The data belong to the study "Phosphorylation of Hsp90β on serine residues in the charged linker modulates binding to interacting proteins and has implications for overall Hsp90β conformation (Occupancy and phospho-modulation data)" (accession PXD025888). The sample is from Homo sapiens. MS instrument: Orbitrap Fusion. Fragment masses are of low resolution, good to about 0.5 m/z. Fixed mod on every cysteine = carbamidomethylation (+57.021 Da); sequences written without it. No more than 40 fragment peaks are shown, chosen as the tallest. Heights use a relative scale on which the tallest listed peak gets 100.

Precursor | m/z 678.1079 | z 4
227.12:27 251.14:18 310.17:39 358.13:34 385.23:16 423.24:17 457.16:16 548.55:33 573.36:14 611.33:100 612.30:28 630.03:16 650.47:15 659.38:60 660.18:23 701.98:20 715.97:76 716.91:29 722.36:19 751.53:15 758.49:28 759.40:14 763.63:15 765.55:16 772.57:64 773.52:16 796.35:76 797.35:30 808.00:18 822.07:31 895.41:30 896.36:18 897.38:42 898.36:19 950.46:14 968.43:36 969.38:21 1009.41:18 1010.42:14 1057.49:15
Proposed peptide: TAHLDEEVNK(+8)GDILVVATGQPEMVK(+8) (prob. 0.99)
Formula: C104[13C]12H193N27[15N]4O40S
Monoisotopic mass: 2708.4026 Da
Precursor error: -0.0 ppm
Intensity explained: 70%
Bonds covered: 13 of 24
From protein: C-1-tetrahydrofolate synthase, cytoplasmic (MTHFD1, P11586)
Residues: 199-223
Order not shown by the fragments: T1-H3, D5-V8, G11-D12, T18-Q20, P21-E22, M23-K25
Peak labels:
310.17 b3
385.23 y3
423.24 b4
548.55 b15(3+)
573.36 b10(2+)
611.33 y5
612.30 y5+i
650.47 b12-18(2+)
659.38 b12(2+)
715.97 b13(2+)
722.36 y6-17
772.57 b14(2+)
796.35 y7 or b7
822.07 b15(2+)
895.41 b8
896.36 b8+i
897.38 y8
898.36 y8+i
950.46 y9-18
968.43 y9
969.38 y9+i
1009.41 b9
1010.42 b9+i